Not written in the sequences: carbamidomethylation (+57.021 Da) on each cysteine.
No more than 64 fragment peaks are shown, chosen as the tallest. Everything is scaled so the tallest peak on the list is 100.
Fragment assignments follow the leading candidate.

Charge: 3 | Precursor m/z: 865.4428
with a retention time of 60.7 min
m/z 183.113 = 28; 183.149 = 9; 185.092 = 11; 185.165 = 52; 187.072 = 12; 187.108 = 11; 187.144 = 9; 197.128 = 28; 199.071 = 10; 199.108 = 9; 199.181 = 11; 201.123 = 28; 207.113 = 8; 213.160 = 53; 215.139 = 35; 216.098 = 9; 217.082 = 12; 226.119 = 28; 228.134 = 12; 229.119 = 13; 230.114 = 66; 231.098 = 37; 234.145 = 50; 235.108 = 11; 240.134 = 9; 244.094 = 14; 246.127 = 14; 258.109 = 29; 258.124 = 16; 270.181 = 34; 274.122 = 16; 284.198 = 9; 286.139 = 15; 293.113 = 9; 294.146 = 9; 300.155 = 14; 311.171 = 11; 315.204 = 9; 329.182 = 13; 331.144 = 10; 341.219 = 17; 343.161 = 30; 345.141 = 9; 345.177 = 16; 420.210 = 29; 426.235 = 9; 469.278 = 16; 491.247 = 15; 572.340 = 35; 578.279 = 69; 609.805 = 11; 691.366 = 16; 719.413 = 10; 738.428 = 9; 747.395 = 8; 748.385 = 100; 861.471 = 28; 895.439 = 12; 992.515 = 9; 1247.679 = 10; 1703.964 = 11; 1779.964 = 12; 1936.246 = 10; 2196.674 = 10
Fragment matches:
y2 +SK	234.15
y4 +GE	420.21
y5 +A	491.25
y5++	246.13
y6 +S	578.28
y7 +L	691.37
y8 +G	748.39
y9 +I	861.47
y12 +LCL	1247.68
b2 +LV	213.16
y3-H2O	345.18
a2	185.17
internal SAG	216.10
internal AGE	258.11
internal VIG	270.18
internal LIG	284.20
internal IGD	286.14
internal GLSA	329.18
internal IGDG	343.16
internal SAGE	345.14
Proposed sequence: LVIGDGSLSDNFELCLIGLSAGESK
Match confidence: 90%
Formula: C112H184N28O40S | Explained intensity: 47% | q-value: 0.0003 | Organism: Vibrio anguillarum | Observed mass: 2593.307 Da | Order taken from the database: L1-V2, I3-E13, L14-L16, G22-E23, S24-K25

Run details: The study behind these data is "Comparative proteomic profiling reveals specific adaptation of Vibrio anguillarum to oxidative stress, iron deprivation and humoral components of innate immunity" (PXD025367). In terms of species, the sample is from Vibrio anguillarum. The study examines how the fish pathogen Vibrio anguillarum adapts its proteome to conditions mimicking vibriosis: growth phase, oxidative stress, iron limitation and exposure to salmon serum (complement). Cell pellets and secretomes were profiled by label-free proteomics. The proteins were cleaved with trypsin. Instrument = Q Exactive; fragmentation = HCD.